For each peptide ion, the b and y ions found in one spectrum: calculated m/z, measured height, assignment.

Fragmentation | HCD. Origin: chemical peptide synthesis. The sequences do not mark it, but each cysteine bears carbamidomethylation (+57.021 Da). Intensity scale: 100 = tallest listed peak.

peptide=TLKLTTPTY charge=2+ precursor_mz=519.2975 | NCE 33
#1 182.081,100 (y1+)
#2 215.139,24 (b2+)
#3 283.129,36 (y2+)
#4 329.710,1 (b6++)
#5 343.234,16 (b3+)
#6 378.237,3 (b7++)
#7 380.182,66 (y3+)
#8 428.761,4 (b8++)
#9 456.318,25 (b4+)
#10 481.229,15 (y4+)
#11 557.366,21 (b5+)
#12 582.277,1 (y5+)
#13 658.413,55 (b6+)
#14 695.361,1 (y6+)
#15 755.466,4 (b7+)
#16 823.456,34 (y7+)
#17 856.514,10 (b8+)
#18 936.540,1 (y8+)

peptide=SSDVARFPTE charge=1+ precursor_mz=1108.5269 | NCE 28
#1 249.108,1 (y2+)
#2 290.098,4 (b3+)
#3 346.161,11 (y3+)
#4 389.167,6 (b4+)
#5 460.204,5 (b5+)
#6 493.229,14 (y4+)
#7 616.305,35 (b6+)
#8 649.330,4 (y5+)
#9 720.367,6 (y6+)
#10 763.373,22 (b7+)
#11 819.436,100 (y7+)
#12 860.426,1 (b8+)
#13 934.463,5 (y8+)
#14 961.474,7 (b9+)
#15 1021.495,1 (y9+)

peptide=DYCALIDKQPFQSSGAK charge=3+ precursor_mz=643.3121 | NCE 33
#1 147.113,48 (y1+)
#2 275.171,8 (y3+)
#3 279.098,16 (b2+)
#4 362.203,8 (y4+)
#5 411.211,9 (y8++)
#6 439.128,19 (b3+)
#7 449.235,19 (y5+)
#8 475.241,9 (y9++)
#9 510.165,8 (b4+)
#10 577.294,14 (y6+)
#11 596.801,10 (y11++)
#12 653.344,11 (y12++)
#13 724.362,18 (y7+)
#14 745.404,18 (y14++)
#15 821.415,100 (y8+)
#16 825.419,16 (y15++)
#17 906.951,8 (y16++)
#18 949.474,11 (y9+)
#19 1077.569,7 (y10+)
#20 1192.596,15 (y11+)

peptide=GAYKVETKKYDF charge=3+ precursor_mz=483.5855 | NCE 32
#1 129.066,50 (b2+)
#2 166.086,81 (y1+)
#3 281.113,23 (y2+)
#4 292.129,8 (b3+)
#5 350.687,4 (y5++)
#6 401.211,50 (y6++)
#7 420.224,8 (b4+)
#8 444.177,5 (y3+)
#9 465.732,5 (y7++)
#10 503.290,13 (b9++)
#11 515.266,32 (y8++)
#12 519.293,28 (b5+)
#13 572.271,52 (y4+)
#14 579.314,98 (y9++)
#15 584.822,16 (b10++)
#16 642.335,26 (b11++)
#17 648.335,26 (b6+)
#18 660.845,100 (y10++)
#19 696.364,6 (y11++)
#20 700.366,23 (y5+)
#21 801.414,25 (y6+)
#22 930.457,26 (y7+)
#23 1029.525,34 (y8+)
#24 1157.620,2 (y9+)

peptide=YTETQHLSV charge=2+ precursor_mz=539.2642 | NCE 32
#1 118.086,13 (y1+)
#2 205.118,43 (y2+)
#3 265.118,72 (b2+)
#4 380.667,11 (b6++)
#5 394.161,4 (b3+)
#6 407.209,7 (y7++)
#7 455.261,68 (y4+)
#8 457.733,5 (y8++)
#9 480.725,6 (b8++)
#10 583.320,12 (y5+)
#11 684.367,55 (y6+)
#12 760.326,18 (b6+)
#13 813.410,100 (y7+)
#14 873.410,9 (b7+)
#15 914.458,82 (y8+)
#16 960.442,5 (b8+)

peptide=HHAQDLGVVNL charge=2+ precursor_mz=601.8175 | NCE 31
#1 132.102,8 (y1+)
#2 246.145,37 (y2+)
#3 275.125,26 (b2+)
#4 295.128,5 (b5++)
#5 345.213,9 (y3+)
#6 346.162,6 (b3+)
#7 380.180,31 (b7++)
#8 429.714,14 (b8++)
#9 589.248,13 (b5+)
#10 702.332,17 (b6+)
#11 759.353,100 (b7+)
#12 858.422,91 (b8+)
#13 957.490,33 (b9+)
#14 1071.533,5 (b10+)

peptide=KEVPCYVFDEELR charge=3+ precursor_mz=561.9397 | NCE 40
#1 175.119,37 (y1+)
#2 227.637,1 (b4++)
#3 288.203,45 (y2+)
#4 307.652,4 (b5++)
#5 357.213,42 (b3+)
#6 404.695,1 (y6++)
#7 417.246,17 (y3+)
#8 454.266,8 (b4+)
#9 546.288,57 (y4+)
#10 614.297,48 (b5+)
#11 661.315,57 (y5+)
#12 777.360,34 (b6+)
#13 778.359,12 (y12++)
#14 808.384,100 (y6+)
#15 876.428,6 (b7+)
#16 907.452,18 (y7+)
#17 1070.515,5 (y8+)
#18 1230.546,1 (y9+)

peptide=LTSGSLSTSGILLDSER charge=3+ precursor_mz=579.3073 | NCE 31
#1 175.119,28 (y1+)
#2 215.139,35 (b2+)
#3 304.162,3 (y2+)
#4 310.156,3 (y5++)
#5 366.698,6 (y6++)
#6 391.194,40 (y3+)
#7 446.225,11 (b5+)
#8 506.221,94 (y4+)
#9 559.309,11 (b6+)
#10 619.305,100 (y5+)
#11 689.365,3 (y13++)
#12 732.389,86 (y6+)
#13 747.388,3 (b8+)
#14 845.473,24 (y7+)
#15 891.442,9 (b10+)
#16 902.494,14 (y8+)
#17 989.526,11 (y9+)
#18 1004.526,7 (b11+)
#19 1177.606,3 (y11+)

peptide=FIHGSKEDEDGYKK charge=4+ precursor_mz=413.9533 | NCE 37
#1 147.113,100 (y1+)
#2 199.613,5 (b3++)
#3 219.639,18 (y3++)
#4 248.150,49 (y4++)
#5 261.160,7 (b2+)
#6 275.208,76 (y2+)
#7 305.663,10 (y5++)
#8 398.219,22 (b3+)
#9 427.698,7 (y7++)
#10 438.271,20 (y3+)
#11 457.722,5 (b8++)
#12 460.202,5 (b12+++)
#13 464.885,17 (y12+++)
#14 492.219,4 (y8++)
#15 495.293,63 (y4+)
#16 522.243,9 (b9++)
#17 542.272,10 (b5+)
#18 556.267,5 (y9++)
#19 610.320,39 (y5+)
#20 628.294,12 (y11++)
#21 739.362,19 (y6+)
#22 854.389,24 (y7+)
#23 983.432,19 (y8+)

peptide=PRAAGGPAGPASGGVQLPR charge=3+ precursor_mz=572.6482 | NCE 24
#1 175.119,10 (y1+)
#2 272.172,19 (y2+)
#3 304.169,14 (b7++)
#4 339.688,20 (b8++)
#5 368.198,30 (b9++)
#6 385.256,12 (y3+)
#7 407.233,9 (y8++)
#8 416.725,24 (b10++)
#9 452.243,52 (b11++)
#10 491.277,86 (y10++)
#11 495.759,41 (b12++)
#12 510.278,25 (b6+)
#13 513.314,29 (y4+)
#14 519.788,37 (y11++)
#15 524.270,14 (b13++)
#16 552.781,30 (b14++)
#17 602.315,14 (b15++)
#18 666.344,27 (b16++)
#19 669.404,25 (y6+)
#20 678.368,46 (b8+)
#21 726.426,73 (y7+)
#22 735.390,100 (b9+)
#23 813.458,84 (y8+)
#24 903.480,17 (b11+)
#25 981.548,16 (y10+)